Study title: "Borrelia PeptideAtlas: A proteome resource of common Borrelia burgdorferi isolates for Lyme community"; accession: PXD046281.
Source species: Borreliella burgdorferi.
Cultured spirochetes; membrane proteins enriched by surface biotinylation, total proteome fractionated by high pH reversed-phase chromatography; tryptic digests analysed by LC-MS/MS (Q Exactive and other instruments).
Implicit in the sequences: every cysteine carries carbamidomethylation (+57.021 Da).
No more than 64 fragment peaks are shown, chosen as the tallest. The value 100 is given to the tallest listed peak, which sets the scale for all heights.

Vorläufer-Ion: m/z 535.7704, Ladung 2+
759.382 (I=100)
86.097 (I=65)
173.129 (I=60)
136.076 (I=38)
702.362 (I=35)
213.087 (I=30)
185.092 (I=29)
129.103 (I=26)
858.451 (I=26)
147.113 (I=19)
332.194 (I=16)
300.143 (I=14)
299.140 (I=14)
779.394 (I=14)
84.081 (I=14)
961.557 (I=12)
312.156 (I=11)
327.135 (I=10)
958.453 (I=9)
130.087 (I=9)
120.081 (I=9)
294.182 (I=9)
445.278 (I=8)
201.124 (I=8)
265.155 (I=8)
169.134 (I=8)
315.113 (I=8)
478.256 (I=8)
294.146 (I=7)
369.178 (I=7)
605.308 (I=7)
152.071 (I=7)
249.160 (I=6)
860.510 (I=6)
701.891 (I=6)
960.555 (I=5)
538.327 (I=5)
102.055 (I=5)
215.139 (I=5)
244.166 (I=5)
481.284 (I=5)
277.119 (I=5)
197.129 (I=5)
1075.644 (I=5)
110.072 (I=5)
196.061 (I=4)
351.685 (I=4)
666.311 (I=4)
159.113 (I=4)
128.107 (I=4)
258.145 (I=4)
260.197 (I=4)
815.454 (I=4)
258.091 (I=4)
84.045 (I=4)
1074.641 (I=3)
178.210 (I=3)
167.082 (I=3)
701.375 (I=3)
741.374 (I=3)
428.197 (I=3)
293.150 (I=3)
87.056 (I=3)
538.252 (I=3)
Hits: {"DPVGPCIGQK": "very high"}
Mods: only the fixed ones; Molecular formula: C45H75N13O15S; Precursor mass error: +3.4 ppm; Intensity explained: 58%; Cleavages seen: 8 of 9; Observed mass: 1069.526 Da
Peak labels: y1 +K at 147.113, y3 +GQ at 332.194, y4 +I at 445.278, y5 +C at 605.308, y6 +P at 702.362, y6²⁺ at 351.685, y7 +G at 759.382, y8 +V at 858.451, y9²⁺ +P at 478.256, b2 +DP at 213.087, b3 +V at 312.156, b4 +G at 369.178, y1-H2O at 129.103, y1-NH3 at 130.087, y2-NH3 at 258.145, b3-H2O at 294.146, a2 at 185.092, internal-PV-CO at 169.134, internal-PV at 197.129, internal-PC at 258.091, internal-GPC at 315.113, internal-GPCI at 428.197, immonium Q-NH3 at 84.045, immonium K-NH3 at 84.081, immonium L/I at 86.097